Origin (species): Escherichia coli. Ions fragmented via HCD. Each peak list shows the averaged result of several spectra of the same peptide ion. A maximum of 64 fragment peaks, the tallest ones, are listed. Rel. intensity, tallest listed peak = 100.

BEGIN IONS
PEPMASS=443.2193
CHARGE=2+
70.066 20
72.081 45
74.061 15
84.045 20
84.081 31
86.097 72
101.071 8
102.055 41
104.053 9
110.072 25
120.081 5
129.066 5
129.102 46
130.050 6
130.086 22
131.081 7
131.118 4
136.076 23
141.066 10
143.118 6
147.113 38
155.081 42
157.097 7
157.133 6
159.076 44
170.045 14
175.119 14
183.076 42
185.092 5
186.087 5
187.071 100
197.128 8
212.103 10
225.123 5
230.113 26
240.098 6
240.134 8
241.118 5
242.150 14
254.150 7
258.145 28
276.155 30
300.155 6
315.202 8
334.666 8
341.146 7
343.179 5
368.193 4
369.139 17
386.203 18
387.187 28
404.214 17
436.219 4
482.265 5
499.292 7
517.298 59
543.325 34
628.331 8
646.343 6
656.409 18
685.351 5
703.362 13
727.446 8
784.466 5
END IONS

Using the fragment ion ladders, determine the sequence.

Precursor m/z 443.2193 at 2+ works out to 884.424 Da neutral mass.

y ions in order from the C-terminus, measured from water plus a proton (19.018):
y1 147.113: +128.095 = K
y2 276.155: +129.042 = E
y3 404.214: +128.059 = Q
y4 517.298: +113.084 = L/I
y5 646.343: +129.045 = E
y6 703.362: +57.019 = G
From the last y ion to the whole peptide (MH+): 182.07 = a stretch that the mass alone does not identify

The b series is read from the N-terminus and starts from a proton (1.007):
b(n) 183.076: +182.069 = a stretch that the mass alone does not identify
b(n) 240.098: +57.022 = G
b(n) 369.139: +129.041 = E

Reading, N- to C-terminus: [182.069 Da]GELQEK (unresolved stretches are given as masses). I and L are not distinguished.

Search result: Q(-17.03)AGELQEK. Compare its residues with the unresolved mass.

182.069 Da is Q(-17.03)A, whose residues add up to 182.069.
The whole peptide comes to 884.424 Da, against 884.424 measured.

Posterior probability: 99%
Peak identities: 84.045 a1, 84.081 imm. K-NH3, 86.097 imm. L/I, 101.071 imm. Q, 102.055 imm. E, 129.066 internal AG, 129.102 y1-H2O, 130.086 y1-NH3, 147.113 y1, 155.081 a2, 159.076 internal GE-CO, 183.076 b2, 187.071 internal GE, 212.103 a3, 240.098 b3, 242.150 internal LQ, 258.145 y2-H2O, 276.155 y2, 300.155 internal GEL, 341.146 a4, 343.179 y6-H2O^2, 369.139 b4, 386.203 y3-H2O, 387.187 y3-NH3, 404.214 y3, 499.292 y4-H2O, 517.298 y4, 628.331 y5-H2O, 646.343 y5, 685.351 y6-H2O, 703.362 y6